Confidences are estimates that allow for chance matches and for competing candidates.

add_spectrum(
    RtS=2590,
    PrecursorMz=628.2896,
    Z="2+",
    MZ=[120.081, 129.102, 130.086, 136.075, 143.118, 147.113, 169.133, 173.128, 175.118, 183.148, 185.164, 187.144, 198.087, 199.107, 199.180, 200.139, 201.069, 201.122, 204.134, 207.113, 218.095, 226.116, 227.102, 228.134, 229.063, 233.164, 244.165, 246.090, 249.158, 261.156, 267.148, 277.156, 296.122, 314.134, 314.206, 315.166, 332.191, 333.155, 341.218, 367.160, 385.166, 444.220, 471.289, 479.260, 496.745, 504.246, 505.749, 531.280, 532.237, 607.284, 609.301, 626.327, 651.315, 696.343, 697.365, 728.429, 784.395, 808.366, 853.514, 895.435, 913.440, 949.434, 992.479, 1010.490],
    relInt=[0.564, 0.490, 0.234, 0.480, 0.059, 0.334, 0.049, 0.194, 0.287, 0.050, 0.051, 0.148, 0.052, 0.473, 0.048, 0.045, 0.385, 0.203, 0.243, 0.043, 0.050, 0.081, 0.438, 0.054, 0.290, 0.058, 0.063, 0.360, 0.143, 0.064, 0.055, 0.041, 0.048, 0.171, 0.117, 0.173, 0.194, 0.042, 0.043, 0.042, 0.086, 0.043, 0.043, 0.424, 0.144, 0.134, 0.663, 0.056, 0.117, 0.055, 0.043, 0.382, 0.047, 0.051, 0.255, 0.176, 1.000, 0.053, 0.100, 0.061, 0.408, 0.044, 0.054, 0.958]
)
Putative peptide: MNPQ(deam)SAFFQGK [0.99]
Mods: deamidation on Q4; Molecular formula: C56H82N14O17S; Precursor error: -4.5 ppm; Explained intensity: 70%; Precursor neutral mass: 1254.565 Da; Residues the ladder does not order: M1-N2
Interpreted peaks: 120.08 = immonium F, 129.10 = y1-H2O, 130.09 = y1-NH3, 147.11 = y1, 199.11 = int. PQ(deam)-CO, 204.13 = y2, 218.10 = a2, 227.10 = int. PQ(deam), 229.06 = b2-NH3, 246.09 = b2, 296.12 = int. PQ(deam)S-H2O, 314.13 = int. PQ(deam)S, 315.17 = y3-NH3, 332.19 = y3, 333.16 = int. FQG, 479.26 = y4, 496.75 = y9-H2O++, 505.75 = y9++, 532.24 = int. PQ(deam)SAF, 609.30 = y5-NH3, 626.33 = y5, 697.37 = y6, 784.40 = y7, 895.44 = y8-H2O, 913.44 = y8, 992.48 = y9-H2O, 1010.49 = y9

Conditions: Taxon: Homo sapiens. Conditions of this sample: run type: fraction series; strain: HEK293; material: cells; dose: 1 mg peptide; fraction: 06. The protein sample was treated with trypsin for digestion. Fragmentation mode: HCD.